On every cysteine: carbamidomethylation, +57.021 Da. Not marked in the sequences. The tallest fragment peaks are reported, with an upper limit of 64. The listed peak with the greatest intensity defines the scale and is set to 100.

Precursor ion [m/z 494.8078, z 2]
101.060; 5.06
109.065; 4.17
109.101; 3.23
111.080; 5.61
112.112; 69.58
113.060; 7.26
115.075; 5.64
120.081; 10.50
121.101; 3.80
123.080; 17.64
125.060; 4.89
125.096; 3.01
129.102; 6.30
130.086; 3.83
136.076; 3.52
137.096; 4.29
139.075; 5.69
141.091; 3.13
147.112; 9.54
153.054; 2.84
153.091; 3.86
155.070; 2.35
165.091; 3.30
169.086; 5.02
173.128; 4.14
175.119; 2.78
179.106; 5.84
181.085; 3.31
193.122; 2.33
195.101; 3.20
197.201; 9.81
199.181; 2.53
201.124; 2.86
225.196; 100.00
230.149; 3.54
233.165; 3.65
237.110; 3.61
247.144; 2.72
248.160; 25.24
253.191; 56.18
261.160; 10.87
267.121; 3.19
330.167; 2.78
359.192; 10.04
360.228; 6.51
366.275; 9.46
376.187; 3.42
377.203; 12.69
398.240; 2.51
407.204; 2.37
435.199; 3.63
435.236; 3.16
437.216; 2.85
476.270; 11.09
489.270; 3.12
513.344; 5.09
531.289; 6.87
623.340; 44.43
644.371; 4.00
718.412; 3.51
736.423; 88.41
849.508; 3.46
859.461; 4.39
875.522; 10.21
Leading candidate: [+26.0157]-ILIFVETK
Reliability: medium, 80%
Close rivals: none of these (very low, 20%)
Observed mass: 987.601 Da
Peak labels: [(225.196, "a2+"), (736.423, "y6+"), (112.112, "a1+"), (253.191, "b2+"), (623.340, "y5+"), (248.160, "y2+"), (377.203, "y3+"), (476.270, "y4+"), (261.160, "internal IF"), (120.081, "immonium F"), (359.192, "y3-H2O+"), (147.112, "y1+"), (366.275, "b3+"), (360.228, "internal IFV"), (129.102, "y1-H2O+"), (513.344, "b4+"), (130.086, "y1-NH3+"), (233.165, "internal IF-CO"), (230.149, "y2-H2O+"), (718.412, "y6-H2O+"), (849.508, "y7+"), (376.187, "internal FVE"), (489.270, "internal IFVE"), (330.167, "internal VET"), (247.144, "internal FV")]

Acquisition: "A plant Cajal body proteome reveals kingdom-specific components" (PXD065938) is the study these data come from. This one is from Nicotiana benthamiana. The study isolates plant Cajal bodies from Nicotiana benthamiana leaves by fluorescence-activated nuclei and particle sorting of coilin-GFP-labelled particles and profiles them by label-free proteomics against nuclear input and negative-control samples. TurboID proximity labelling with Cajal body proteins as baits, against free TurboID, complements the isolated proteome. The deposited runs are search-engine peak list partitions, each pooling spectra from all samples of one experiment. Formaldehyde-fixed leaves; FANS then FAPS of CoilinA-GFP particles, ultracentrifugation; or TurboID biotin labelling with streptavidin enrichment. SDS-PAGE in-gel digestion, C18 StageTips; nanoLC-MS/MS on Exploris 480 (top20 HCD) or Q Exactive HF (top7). Experimental condition: material: leaf nuclear fractions and isolated Cajal bodies; extract: fluorescence-activated sorted nuclei and particles, crosslink reversed; method: label-free, Orbitrap Exploris 480, top20 HCD; pooled peak list. The proteins were cleaved with trypsin. Fragment m/z values are singly charged equivalents where a charge could be assigned, and as recorded otherwise.